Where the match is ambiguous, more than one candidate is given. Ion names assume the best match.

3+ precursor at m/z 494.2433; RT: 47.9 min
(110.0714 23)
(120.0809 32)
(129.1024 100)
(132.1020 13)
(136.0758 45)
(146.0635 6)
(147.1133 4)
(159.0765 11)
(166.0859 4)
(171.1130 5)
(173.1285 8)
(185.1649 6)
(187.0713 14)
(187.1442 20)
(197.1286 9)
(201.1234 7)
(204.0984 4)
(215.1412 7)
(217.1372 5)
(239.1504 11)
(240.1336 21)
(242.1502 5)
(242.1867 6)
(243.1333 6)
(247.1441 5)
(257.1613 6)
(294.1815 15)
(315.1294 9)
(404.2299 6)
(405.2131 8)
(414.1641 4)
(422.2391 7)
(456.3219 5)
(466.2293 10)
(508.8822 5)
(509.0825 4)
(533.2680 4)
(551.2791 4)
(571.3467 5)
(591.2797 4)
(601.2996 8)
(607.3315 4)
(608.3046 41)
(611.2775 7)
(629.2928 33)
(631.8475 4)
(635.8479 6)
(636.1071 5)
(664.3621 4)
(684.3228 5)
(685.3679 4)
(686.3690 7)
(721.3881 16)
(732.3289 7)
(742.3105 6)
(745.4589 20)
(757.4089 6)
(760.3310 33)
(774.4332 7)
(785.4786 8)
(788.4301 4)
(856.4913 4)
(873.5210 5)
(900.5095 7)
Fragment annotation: 120.0809 imm. F; 136.0758 imm. Y; 166.0859 y1; 294.1815 y2; 315.1294 internal GEQ; 404.2299 y3-H2O; 405.2131 y3-NH3; 414.1641 internal SYY; 422.2391 y3; 466.2293 b4; 533.2680 y4-H2O; 551.2791 y4; 591.2797 y5-NH3; 601.2996 a5; 608.3046 y5; 611.2775 b5-H2O; 629.2928 b5; 721.3881 y6; 760.3310 b6
Proposed peptide: KSSYYMIGEQKF
Probability: 99%
PTMs: none
Theoretical neutral mass: 1479.7068 Da
Mass error: +0.9 ppm
Protein match: Nicotinamide N-methyltransferase (NNMT, P40261)
Protein positions: 200-211
Observed mass: 1479.708 Da

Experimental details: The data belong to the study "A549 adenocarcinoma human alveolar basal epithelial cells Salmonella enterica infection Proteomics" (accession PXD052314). The study covers Escherichia coli and Homo sapiens. Recorded for this sample: strain: A549; material: cells. Sample preparation did not include digestion with a protease. Run on Orbitrap Exploris 480, fragmented with HCD.